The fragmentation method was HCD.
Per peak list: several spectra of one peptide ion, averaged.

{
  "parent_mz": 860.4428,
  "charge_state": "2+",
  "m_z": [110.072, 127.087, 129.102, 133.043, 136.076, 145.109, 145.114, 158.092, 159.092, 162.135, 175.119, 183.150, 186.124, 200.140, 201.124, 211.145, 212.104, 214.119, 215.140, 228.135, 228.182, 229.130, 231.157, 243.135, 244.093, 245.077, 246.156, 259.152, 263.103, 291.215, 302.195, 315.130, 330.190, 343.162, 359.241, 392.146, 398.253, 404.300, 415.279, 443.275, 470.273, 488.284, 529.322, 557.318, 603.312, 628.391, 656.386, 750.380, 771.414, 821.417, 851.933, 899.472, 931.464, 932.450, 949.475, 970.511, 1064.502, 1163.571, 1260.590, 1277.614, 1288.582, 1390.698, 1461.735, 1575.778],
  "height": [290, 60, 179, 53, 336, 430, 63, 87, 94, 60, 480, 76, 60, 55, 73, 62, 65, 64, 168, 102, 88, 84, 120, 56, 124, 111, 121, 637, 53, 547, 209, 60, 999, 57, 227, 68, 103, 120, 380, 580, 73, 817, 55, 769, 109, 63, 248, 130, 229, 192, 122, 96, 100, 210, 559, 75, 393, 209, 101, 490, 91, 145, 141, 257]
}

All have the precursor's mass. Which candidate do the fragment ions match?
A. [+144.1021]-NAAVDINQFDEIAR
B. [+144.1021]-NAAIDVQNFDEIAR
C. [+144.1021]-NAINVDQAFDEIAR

Answer: C
Series b and y, matched ions: 11 for A, 11 for B and 21 for C.

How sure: firm
Labelled peaks:
ion	m/z
y1	175.119
y2	246.156
y3	359.241
y4	488.284
y5	603.312
y6	750.380
y7	821.417
y8	949.475
y9	1064.502
y10	1163.571
y11	1277.614
y12	1390.698
y13	1461.735
b1	259.152
b2	330.190
b3	443.275
b4	557.318
b5	656.386
b6	771.414
b7	899.472
b8	970.511
y1-NH3	158.092
y2-NH3	229.130
y4-H2O	470.273
y8-H2O	931.464
y8-NH3	932.450
y11-NH3	1260.590
a1	231.157
a2	302.195
a3	415.279
a4	529.322
a5	628.391
precursor-NH3++	851.933
internal NV-CO	186.124
internal IN-CO	200.140
internal NV	214.119
internal EI-CO	215.140
internal IN	228.135
internal EI	243.135
internal DQ	244.093
internal DE	245.077
internal FD	263.103
internal DQA	315.130
internal VDQ	343.162
internal FDE	392.146
whole tag	145.109